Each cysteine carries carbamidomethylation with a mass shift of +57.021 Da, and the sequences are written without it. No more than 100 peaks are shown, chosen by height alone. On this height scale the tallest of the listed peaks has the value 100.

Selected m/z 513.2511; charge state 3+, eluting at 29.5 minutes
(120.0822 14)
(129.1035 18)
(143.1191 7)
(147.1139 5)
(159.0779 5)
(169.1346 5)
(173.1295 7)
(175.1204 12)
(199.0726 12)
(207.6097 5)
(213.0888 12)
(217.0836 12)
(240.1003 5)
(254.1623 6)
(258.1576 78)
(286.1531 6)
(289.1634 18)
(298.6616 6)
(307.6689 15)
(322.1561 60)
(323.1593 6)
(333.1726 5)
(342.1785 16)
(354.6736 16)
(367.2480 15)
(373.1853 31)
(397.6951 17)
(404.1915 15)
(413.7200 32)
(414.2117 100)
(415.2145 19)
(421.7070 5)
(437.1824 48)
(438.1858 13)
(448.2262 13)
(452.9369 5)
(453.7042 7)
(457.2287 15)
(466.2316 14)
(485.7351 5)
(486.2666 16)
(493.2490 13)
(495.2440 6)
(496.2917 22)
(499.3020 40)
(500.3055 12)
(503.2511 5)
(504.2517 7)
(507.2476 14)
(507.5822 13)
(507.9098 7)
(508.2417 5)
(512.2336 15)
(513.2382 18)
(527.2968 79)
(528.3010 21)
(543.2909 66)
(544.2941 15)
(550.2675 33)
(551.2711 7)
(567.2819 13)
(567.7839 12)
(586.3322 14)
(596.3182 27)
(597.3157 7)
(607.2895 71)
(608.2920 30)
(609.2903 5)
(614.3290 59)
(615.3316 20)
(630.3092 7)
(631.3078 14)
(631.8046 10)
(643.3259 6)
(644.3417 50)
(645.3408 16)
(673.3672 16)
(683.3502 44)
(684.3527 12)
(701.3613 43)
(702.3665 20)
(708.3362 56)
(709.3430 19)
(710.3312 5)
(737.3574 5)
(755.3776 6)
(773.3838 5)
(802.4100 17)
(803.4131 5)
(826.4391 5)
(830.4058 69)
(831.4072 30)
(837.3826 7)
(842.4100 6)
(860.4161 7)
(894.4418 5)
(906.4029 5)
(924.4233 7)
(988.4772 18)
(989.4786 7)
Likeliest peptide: REQLSSETGLDM(+15.99)R (confidence 0.99)
Elemental formula: C60H104N20O25S | Explained intensity: 79% | Cleavages seen: 11 of 12 | Observed mass: 1536.731 Da | Residues the ladder does not order: R1-E2
Ion assignments: [(159.0779, "int. TG"), (175.1204, "y1"), (199.0726, "int. SE-H2O"), (207.6097, "b3²⁺"), (217.0836, "int. SE"), (258.1576, "a2"), (286.1531, "b2"), (298.6616, "b5-H2O²⁺"), (307.6689, "b5²⁺"), (322.1561, "y2"), (323.1593, "y2 13C"), (342.1785, "b6-H2O²⁺"), (354.6736, "y6²⁺"), (373.1853, "y3-CH4SO"), (414.2117, "b3"), (415.2145, "b3 13C"), (437.1824, "y3"), (438.1858, "y3 13C"), (453.7042, "y8-H2O²⁺"), (457.2287, "b8-H2O²⁺"), (466.2316, "b8²⁺"), (485.7351, "b9-H2O²⁺"), (486.2666, "y4-CH4SO"), (499.3020, "a4"), (500.3055, "a4 13C"), (507.2476, "parent-H2O³⁺"), (507.5822, "parent-H2O³⁺ 13C"), (527.2968, "b4"), (528.3010, "b4 13C"), (543.2909, "y5-CH4SO"), (544.2941, "y5-CH4SO 13C"), (550.2675, "y4"), (551.2711, "y4 13C"), (586.3322, "a5"), (596.3182, "b5-H2O"), (607.2895, "y5"), (608.2920, "y5 13C"), (609.2903, "y5 13C2"), (614.3290, "b5"), (615.3316, "b5 13C"), (644.3417, "y6-CH4SO"), (645.3408, "y6-CH4SO 13C"), (673.3672, "a6"), (683.3502, "b6-H2O"), (684.3527, "b6-H2O 13C"), (701.3613, "b6"), (702.3665, "b6 13C"), (708.3362, "y6"), (709.3430, "y6 13C"), (773.3838, "y7-CH4SO"), (802.4100, "a7"), (803.4131, "a7 13C"), (830.4058, "b7"), (831.4072, "b7 13C"), (837.3826, "y7"), (860.4161, "y8-CH4SO"), (906.4029, "y8-H2O"), (924.4233, "y8"), (988.4772, "b9"), (989.4786, "b9 13C")]

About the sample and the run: Sample organism: Homo sapiens. Acquired with HCD fragmentation.